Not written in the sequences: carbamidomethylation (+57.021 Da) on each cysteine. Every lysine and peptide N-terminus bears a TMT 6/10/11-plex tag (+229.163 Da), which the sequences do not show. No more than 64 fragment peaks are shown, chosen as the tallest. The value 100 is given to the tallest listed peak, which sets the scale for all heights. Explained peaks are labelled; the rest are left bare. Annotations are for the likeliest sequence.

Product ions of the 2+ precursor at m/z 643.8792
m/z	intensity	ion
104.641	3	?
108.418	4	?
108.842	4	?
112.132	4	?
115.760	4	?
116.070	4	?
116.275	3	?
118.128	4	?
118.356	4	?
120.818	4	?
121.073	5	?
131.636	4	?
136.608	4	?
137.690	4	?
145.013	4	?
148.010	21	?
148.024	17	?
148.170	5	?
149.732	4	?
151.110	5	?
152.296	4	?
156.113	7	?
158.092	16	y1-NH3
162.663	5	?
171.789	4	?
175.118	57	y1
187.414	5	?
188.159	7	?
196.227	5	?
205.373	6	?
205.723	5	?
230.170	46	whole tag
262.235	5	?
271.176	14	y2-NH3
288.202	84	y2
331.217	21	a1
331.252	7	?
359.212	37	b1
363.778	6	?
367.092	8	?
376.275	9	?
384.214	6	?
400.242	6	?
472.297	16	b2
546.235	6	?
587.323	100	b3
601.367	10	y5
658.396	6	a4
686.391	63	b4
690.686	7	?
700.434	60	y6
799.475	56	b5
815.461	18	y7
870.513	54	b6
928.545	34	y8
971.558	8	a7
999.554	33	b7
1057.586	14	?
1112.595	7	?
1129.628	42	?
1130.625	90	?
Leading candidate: ELDVLAELR
Match probability: 99%
Chemical formula: C54[13C]4H100N13[15N]O18
Precursor mass error: -0.5 ppm
Matched intensity: 66%
Bonds covered: 8 of 8
Organism: Mus musculus
Observed mass: 1285.744 Da
Residues whose order the peaks leave open: none

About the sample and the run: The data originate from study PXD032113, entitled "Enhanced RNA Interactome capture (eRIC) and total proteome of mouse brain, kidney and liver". Sample organism: Mus musculus. Recorded for this sample: strain: C57BL/6J; genotype: wild type. Digestion of the proteins employed trypsin. The instrument used was Orbitrap Fusion Lumos.